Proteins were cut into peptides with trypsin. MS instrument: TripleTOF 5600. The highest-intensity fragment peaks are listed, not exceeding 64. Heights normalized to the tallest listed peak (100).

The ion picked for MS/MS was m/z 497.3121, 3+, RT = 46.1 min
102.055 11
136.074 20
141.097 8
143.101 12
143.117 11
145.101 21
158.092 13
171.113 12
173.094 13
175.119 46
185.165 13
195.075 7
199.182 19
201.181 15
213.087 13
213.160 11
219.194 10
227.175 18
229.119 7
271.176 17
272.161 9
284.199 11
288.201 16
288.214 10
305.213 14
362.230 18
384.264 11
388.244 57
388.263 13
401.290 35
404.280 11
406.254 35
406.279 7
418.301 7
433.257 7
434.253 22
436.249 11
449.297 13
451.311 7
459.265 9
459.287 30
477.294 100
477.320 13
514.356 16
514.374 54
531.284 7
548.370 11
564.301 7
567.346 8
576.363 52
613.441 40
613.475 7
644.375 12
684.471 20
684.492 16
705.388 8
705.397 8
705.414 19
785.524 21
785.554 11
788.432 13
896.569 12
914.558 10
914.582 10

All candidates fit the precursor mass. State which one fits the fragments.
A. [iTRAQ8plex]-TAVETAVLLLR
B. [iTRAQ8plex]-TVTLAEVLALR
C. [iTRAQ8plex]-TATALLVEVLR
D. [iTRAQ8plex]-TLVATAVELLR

The answer is A. How many b and y ions match? 12 for A, 3 for B, 4 for C and 4 for D.

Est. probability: 99%
Fragment matches:
102.055 → imm E
143.117 → internal-AV-CO
158.092 → y1-NH3
171.113 → internal-AV
175.119 → y1
185.165 → internal-VL-CO
199.182 → internal-LL-CO
213.160 → internal-VL
227.175 → internal-LL
229.119 → internal-VE
271.176 → y2-NH3
272.161 → internal-TAV
288.201 → y2
305.213 → intact tag
362.230 → y10^3
384.264 → y3-NH3
401.290 → y3
406.254 → b1
449.297 → a2
459.287 → b2-H2O
477.294 → b2
514.374 → y4
548.370 → a3
576.363 → b3
613.441 → y5
684.471 → y6
705.414 → b4
785.524 → y7
788.432 → b5-H2O
896.569 → y8-H2O
914.558 → y8